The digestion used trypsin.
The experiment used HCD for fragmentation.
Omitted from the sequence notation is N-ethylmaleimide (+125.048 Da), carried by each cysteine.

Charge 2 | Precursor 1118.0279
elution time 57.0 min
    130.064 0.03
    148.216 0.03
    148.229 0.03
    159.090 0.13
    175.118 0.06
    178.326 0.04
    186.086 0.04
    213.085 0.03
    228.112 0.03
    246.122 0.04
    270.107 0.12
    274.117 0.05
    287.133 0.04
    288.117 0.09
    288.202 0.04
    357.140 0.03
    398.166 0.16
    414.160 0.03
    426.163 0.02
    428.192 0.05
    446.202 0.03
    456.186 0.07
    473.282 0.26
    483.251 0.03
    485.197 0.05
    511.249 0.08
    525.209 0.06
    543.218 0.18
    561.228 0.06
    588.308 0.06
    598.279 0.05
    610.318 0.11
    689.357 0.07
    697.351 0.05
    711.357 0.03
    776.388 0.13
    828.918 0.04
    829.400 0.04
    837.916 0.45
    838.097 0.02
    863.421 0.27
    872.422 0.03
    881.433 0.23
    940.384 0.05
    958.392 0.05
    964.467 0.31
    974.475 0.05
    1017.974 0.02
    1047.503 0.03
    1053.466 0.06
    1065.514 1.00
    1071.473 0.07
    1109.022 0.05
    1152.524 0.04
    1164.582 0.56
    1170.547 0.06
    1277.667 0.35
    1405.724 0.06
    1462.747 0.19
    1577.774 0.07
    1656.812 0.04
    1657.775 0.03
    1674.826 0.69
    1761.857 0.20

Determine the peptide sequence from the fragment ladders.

The precursor sits at m/z 1118.0279 with charge 2+, so the neutral mass is 2234.041 Da.

For the y series, read from the C-terminus and start from water plus a proton (19.018):
y1 175.118: +156.100 = R
y2 288.202: +113.084 = L/I
y4 473.282: +185.080 = maybe A + N, or G + Q; order not shown
y5 588.308: +115.026 = D
y6 689.357: +101.049 = T
y7 776.388: +87.031 = S
y8 863.421: +87.033 = S
y9 964.467: +101.046 = T
y10 1065.514: +101.047 = T
y11 1164.582: +99.068 = V
y12 1277.667: +113.085 = L/I
y13 1405.724: +128.057 = Q
y14 1462.747: +57.023 = G
y15 1577.774: +115.027 = D
y16 1674.826: +97.052 = P
y17 1761.857: +87.031 = S
What remains between the final y ion and the whole peptide (MH+)? 473.19 = an unread stretch

b ladder as read from the N-terminus, with a proton (1.007) as the base:
b ion 288.117: +287.110 = maybe T + W; order not shown
b ion 561.228: +273.111 = maybe S + W; order not shown
b ion 958.392: +397.164 = an unread stretch
b ion 1071.473: +113.081 = L/I
b ion 1170.547: +99.074 = V

b 288.117 plus y 1761.857 differs from the neutral mass plus two protons by 186.08 = W

Sequence with mass gaps: [287.110]WSPDGQLVTTSSTD[185.080]LR. L = Leu or Ile.

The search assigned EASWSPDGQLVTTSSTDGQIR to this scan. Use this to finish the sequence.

Gap 287.110 -> EAS (287.112)
Gap 185.080 -> GQ (185.080)
The whole peptide comes to 2234.045 Da, against 2234.041 measured.

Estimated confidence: 99%
Fragment matches: 159.090 is Imm-W, 175.118 is y1, 186.086 is int(GQ), 213.085 is int(PD), 246.122 is int(SW-CO), 270.107 is b3-H2O, 274.117 is int(SW), 288.117 is b3, 288.202 is y2, 357.140 is int(SPDG), 398.166 is int(PDGQ), 456.186 is b4-H2O, 473.282 is y4, 511.249 is int(PDGQL), 543.218 is b5-H2O, 561.228 is b5, 588.308 is y5, 610.318 is int(PDGQLV), 689.357 is y6, 776.388 is y7, 828.918 is y16-H2O²⁺, 829.400 is y16-NH3²⁺, 837.916 is y16²⁺, 863.421 is y8, 872.422 is y17-H2O²⁺, 881.433 is y17²⁺, 940.384 is b9-H2O, 958.392 is b9, 964.467 is y9, 974.475 is y18²⁺, 1047.503 is y10-H2O, 1053.466 is b10-H2O, 1065.514 is y10, 1071.473 is b10, 1109.022 is precursor-H2O²⁺, 1152.524 is b11-H2O, 1164.582 is y11, 1170.547 is b11, 1277.667 is y12, 1405.724 is y13, 1462.747 is y14, 1577.774 is y15, 1656.812 is y16-H2O, 1674.826 is y16, 1761.857 is y17